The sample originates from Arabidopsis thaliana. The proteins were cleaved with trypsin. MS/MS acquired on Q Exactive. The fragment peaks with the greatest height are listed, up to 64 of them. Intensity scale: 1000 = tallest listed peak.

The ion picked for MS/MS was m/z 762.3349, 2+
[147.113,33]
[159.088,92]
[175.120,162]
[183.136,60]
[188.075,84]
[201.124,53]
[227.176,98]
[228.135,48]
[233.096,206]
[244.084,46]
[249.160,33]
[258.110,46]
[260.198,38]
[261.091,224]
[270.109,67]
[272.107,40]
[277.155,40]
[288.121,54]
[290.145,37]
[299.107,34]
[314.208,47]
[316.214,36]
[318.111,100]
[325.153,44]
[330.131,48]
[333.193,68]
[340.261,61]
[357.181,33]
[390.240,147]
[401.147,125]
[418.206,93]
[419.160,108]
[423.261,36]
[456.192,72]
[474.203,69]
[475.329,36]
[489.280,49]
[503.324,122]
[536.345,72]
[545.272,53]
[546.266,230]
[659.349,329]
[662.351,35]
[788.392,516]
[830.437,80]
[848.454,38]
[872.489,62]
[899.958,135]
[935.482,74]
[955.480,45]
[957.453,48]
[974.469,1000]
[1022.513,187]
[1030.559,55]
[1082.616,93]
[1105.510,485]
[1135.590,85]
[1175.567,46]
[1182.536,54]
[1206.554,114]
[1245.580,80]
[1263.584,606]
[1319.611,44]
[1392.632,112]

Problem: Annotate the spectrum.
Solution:
- 175.120: y1
- 290.145: y2
- 418.206: y3
- 546.266: y4
- 659.349: y5
- 788.392: y6
- 974.469: y7
- 1105.510: y8
- 1206.554: y9
- 1263.584: y10
- 1392.632: y11
- 261.091: b2
- 318.111: b3
- 419.160: b4
- 957.453: y7-NH3
- 1245.580: y10-H2O
- 401.147: b4-H2O
- 233.096: a2
- 270.109: int. EGT-H2O
- 288.121: int. EGT

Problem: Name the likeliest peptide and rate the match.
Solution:
1) MEGTMWELQQDR (confidence 99%)

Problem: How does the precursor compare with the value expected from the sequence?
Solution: m/z calculated: 762.3345. Resulting error: +0.5 ppm.

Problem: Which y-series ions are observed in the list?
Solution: y1, y2, y3, y4, y5, y6, y7, y8, y9, y10 and y11.

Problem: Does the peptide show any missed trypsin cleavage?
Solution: Zero missed sites.

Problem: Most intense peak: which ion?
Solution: Assignment for m/z 974.469: y7, i.e. the last 7 residues (WELQQDR), charge 1+.